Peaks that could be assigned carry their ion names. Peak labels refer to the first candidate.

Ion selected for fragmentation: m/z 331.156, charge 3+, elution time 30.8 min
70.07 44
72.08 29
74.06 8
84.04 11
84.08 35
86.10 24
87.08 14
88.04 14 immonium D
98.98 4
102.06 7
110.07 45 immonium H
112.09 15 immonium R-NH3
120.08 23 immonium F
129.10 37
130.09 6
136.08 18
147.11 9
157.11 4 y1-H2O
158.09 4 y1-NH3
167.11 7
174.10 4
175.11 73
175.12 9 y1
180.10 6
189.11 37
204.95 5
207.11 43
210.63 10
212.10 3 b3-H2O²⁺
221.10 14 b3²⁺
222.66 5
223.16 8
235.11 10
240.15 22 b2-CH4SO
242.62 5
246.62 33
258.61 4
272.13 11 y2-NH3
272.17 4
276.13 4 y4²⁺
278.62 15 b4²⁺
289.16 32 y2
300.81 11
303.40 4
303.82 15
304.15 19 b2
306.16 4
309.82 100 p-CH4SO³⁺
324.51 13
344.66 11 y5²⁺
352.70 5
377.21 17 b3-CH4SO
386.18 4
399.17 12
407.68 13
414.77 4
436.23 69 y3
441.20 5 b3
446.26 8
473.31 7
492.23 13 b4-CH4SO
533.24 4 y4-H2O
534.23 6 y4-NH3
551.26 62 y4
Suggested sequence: RM[+15.9949]HDFNR
P(correct): 99%
Molecular formula: C40H62N16O12S
Theoretical neutral mass: 990.4454 Da
Explained intensity: 47%
Stretches of unproven order: R1-M2

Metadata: Source species: Homo sapiens. Sample details: strain: HSkMC; material: skeletal muscle cells; genotype: overexpression of Flag-tagged cFeimin; treatment: adenoviral infection; bait Flag-cFeimin; time: 48 h differentiation; extract: anti-Flag (DYKDDDK) agarose pull-down; fraction: gel region 75-150 kDa. The sample was digested using trypsin. MS2 spectra: HCD, acquired on Orbitrap Fusion.